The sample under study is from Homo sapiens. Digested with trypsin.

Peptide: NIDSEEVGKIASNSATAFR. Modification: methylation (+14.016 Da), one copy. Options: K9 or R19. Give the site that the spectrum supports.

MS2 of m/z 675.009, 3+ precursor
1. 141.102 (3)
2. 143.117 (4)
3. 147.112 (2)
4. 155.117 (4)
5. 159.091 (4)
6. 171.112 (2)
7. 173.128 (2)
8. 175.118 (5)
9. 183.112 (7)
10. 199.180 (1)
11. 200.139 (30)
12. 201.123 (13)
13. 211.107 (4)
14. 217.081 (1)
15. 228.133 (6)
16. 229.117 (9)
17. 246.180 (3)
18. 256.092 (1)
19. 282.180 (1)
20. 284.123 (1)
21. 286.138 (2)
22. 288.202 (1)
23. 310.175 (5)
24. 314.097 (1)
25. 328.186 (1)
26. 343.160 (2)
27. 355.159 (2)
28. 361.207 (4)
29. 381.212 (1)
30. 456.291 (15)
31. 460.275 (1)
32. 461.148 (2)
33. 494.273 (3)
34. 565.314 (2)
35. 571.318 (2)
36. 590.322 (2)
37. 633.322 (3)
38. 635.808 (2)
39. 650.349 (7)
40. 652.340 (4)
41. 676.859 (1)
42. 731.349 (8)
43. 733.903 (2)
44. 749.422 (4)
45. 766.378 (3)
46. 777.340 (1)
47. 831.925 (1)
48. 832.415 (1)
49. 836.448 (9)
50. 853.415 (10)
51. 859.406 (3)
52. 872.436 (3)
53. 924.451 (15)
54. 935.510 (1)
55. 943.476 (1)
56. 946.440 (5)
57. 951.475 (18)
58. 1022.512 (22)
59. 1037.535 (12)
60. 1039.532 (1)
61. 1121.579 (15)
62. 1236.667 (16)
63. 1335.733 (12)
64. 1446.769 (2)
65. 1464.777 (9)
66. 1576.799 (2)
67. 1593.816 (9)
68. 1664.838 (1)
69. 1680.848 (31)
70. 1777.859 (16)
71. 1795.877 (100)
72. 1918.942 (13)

Localization to K9 is in line with y8+ at 853.415, y9+ at 924.451 and y10+ at 1037.535; localization to R19 is not. The modification is on K9: NIDSEEVGK(me)IASNSATAFR.

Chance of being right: 90%
What each peak is: y17+ at 1795.877, y16+ at 1680.848, a2+ at 200.139, y17-H2O+ at 1777.859, y12+ at 1236.667, y9+ at 924.451, internal ID-CO at 201.123, y10+ at 1037.535, y13+ at 1335.733, y8+ at 853.415, y14+ at 1464.777, y15+ at 1593.816, internal ID at 229.117, b2+ at 228.133, y1+ at 175.118, y6+ at 652.340, b2-NH3+ at 211.107, y4+ at 494.273, y7+ at 766.378, internal EVG at 286.138, internal DSEE at 461.148, y15-NH3+ at 1576.799, y14-H2O+ at 1446.769, y11++ at 590.322, b3+ at 343.160, internal SE at 217.081, y16-H2O++ at 831.925, y16-NH3++ at 832.415